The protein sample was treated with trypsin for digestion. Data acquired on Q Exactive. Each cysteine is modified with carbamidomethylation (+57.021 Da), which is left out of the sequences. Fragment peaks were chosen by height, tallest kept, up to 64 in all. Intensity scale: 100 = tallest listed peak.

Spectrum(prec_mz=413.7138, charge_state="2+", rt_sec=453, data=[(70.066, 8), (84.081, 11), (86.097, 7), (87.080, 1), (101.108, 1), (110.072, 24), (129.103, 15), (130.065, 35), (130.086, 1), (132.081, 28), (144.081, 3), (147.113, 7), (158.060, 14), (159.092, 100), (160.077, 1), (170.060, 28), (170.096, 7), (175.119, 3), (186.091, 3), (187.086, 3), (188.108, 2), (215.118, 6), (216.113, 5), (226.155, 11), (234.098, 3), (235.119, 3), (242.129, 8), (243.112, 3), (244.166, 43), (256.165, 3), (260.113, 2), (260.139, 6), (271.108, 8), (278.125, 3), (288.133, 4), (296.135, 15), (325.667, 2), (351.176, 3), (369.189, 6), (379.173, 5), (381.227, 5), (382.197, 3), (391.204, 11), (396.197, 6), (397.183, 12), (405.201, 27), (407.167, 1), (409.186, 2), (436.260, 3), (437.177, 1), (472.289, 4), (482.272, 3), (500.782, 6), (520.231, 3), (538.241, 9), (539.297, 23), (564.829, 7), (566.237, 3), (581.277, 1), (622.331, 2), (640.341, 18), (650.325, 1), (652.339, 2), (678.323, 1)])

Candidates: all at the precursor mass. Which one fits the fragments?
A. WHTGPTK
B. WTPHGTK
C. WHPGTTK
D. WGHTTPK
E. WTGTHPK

E: WTGTHPK. Ion types: b and y; matched: 2 for A, 4 for B, 2 for C, 3 for D and 7 for E.

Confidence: very high
Peak identities: [(70.066, "imm. P"), (84.081, "imm. K-NH3"), (101.108, "imm. K"), (110.072, "imm. H"), (129.103, "y1-H2O"), (130.086, "y1-NH3"), (147.113, "y1"), (159.092, "imm. W"), (226.155, "y2-H2O"), (235.119, "internal HP"), (244.166, "y2"), (260.139, "a2"), (278.125, "internal GTH-H2O"), (288.133, "b2"), (296.135, "internal GTH"), (381.227, "y3"), (397.183, "internal TGTH"), (405.201, "prec-NH3²⁺"), (482.272, "y4"), (539.297, "y5"), (622.331, "y6-H2O"), (640.341, "y6")]